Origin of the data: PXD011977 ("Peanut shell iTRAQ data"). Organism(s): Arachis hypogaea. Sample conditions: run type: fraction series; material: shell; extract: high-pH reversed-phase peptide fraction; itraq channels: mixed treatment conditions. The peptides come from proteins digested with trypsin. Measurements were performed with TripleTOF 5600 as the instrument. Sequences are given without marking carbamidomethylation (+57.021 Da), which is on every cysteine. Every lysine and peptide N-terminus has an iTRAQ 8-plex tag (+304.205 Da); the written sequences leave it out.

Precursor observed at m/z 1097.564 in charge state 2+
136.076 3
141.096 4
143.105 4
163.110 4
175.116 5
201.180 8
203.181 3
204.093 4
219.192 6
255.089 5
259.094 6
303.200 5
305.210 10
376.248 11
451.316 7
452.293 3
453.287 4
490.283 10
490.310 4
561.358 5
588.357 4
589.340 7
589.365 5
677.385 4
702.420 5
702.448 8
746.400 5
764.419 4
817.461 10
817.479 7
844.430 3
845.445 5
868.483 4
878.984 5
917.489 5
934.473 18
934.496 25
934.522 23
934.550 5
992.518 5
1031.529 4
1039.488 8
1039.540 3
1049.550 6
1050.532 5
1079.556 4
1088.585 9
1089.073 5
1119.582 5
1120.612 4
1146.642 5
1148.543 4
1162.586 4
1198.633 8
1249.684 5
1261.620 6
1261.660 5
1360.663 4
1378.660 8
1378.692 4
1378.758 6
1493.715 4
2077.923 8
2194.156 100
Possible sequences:
- ANVLDESLNGLSFQINR - strong, 90%
Monoisotopic mass: 2193.1696 Da
Matched intensity: 25%
Bond coverage: 10 of 16
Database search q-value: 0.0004
Protein: Cyclic phosphodiesterase (Ahy_B03g061660, A0A444ZRF3)
Protein positions: 137-153
Species: Arachis hypogaea
Peak labels:
m/z 175.116: y1
m/z 376.248: b1
m/z 490.283: b2
m/z 561.358: a3
m/z 589.365: b3
m/z 677.385: y5
m/z 702.448: b4
m/z 746.400: y6-H2O
m/z 764.419: y6
m/z 817.479: b5
m/z 844.430: y15-NH3++
m/z 917.489: y8-NH3
m/z 934.522: y8
m/z 1031.529: y9-NH3
m/z 1088.585: parent-H2O++
m/z 1089.073: parent-NH3++
m/z 1146.642: b8
m/z 1360.663: y12-NH3